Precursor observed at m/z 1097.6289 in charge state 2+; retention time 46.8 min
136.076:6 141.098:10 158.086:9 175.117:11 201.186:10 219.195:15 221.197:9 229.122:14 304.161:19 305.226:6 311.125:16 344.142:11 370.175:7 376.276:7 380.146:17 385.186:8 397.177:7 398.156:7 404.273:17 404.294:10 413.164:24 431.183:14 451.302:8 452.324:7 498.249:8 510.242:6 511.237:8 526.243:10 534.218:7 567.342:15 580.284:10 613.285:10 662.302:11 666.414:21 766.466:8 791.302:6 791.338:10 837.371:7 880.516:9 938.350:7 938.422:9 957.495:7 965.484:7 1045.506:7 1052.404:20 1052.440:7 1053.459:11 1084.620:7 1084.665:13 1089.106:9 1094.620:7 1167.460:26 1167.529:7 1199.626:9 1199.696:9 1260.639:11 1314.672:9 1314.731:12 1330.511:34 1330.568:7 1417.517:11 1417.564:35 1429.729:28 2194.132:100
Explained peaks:
175.117: y1 +R
1084.665: y10
1199.696: y11 +D
1429.729: y13 +DD
567.342: b2 +(itraq8)-VY
666.414: b3 +V
880.516: b5 +VD
1089.106: precursor-NH3²⁺
136.076: imm(Y)
Putative IDs:
1. (itraq8)-VYVVDDDGNLQGLITLR	highly likely, 90%
PTMs: an iTRAQ 8-plex tag on the N-terminus | Theoretical neutral mass: 2193.1948 Da | Precursor error: +22.1 ppm | Bonds covered: 7 of 16 | Organism: Arachis hypogaea | Measured neutral mass: 2193.243 Da

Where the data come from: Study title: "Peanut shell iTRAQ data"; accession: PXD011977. organism=Arachis hypogaea. Sample conditions: run type: fraction series; material: shell; extract: high-pH reversed-phase peptide fraction; itraq channels: mixed treatment conditions. Digested with trypsin. MS instrument: TripleTOF 5600.